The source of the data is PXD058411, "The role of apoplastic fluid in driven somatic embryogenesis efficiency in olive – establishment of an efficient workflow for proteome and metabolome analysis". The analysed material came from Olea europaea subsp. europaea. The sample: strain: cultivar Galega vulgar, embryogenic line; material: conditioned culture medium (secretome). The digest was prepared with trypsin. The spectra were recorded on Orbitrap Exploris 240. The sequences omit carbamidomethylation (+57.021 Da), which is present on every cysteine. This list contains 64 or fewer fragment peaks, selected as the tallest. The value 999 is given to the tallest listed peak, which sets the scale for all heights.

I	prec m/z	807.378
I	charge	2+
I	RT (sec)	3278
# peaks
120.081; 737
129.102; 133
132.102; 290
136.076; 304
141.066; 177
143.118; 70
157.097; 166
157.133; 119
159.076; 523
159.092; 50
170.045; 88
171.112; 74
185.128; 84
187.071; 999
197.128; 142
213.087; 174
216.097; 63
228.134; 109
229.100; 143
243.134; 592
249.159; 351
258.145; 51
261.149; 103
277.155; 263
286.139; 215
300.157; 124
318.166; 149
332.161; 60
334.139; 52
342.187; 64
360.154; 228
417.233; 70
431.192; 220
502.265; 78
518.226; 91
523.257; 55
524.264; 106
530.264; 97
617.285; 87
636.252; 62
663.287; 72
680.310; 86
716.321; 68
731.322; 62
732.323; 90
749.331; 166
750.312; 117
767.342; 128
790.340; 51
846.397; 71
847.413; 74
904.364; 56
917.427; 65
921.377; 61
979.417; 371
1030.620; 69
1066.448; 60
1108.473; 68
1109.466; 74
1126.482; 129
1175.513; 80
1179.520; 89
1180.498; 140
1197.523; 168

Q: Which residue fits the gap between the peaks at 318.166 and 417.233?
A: Spacing 99.067 -> valine (V), residue mass 99.068.

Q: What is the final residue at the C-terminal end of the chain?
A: Leucine or isoleucine [L/I].

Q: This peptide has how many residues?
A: It contains 15 residues.

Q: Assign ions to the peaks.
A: 132.102 (y1+) | 261.149 (y2+) | 318.166 (y3+) | 417.233 (y4+) | 847.413 (y8+) | 277.155 (b2+) | 680.310 (b6+) | 767.342 (b7+) | 979.417 (b9+) | 1126.482 (b10+) | 1197.523 (b11+) | 243.134 (y2-H2O+) | 300.157 (y3-H2O+) | 663.287 (b6-NH3+) | 749.331 (b7-H2O+) | 750.312 (b7-NH3+) | 1108.473 (b10-H2O+) | 1109.466 (b10-NH3+) | 1179.520 (b11-H2O+) | 1180.498 (b11-NH3+) | 249.159 (a2+) | 129.102 (VG-CO internal) | 143.118 (AV-CO internal) | 157.097 (VG internal) | 159.076 (GE-CO internal) | 171.112 (AV internal) | 187.071 (GE internal) | 213.087 (PD internal) | 216.097 (NT internal) | 228.134 (AVG internal) | 286.139 (TSP internal) | 334.139 (DFA internal) | 360.154 (PDF internal) | 431.192 (PDFA internal) | 530.264 (PDFAV internal) | 120.081 (immonium F) | 136.076 (immonium Y)

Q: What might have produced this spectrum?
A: IYMGNTSPDFAVGEL [99%]

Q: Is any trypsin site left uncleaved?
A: None.

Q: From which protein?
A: Alpha-amylase (OLEA9_A096404, A0A8S0RI73), residues 215 to 229 (shared; other genes: 1).

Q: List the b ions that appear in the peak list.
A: b2, b6, b7, b9, b10 and b11.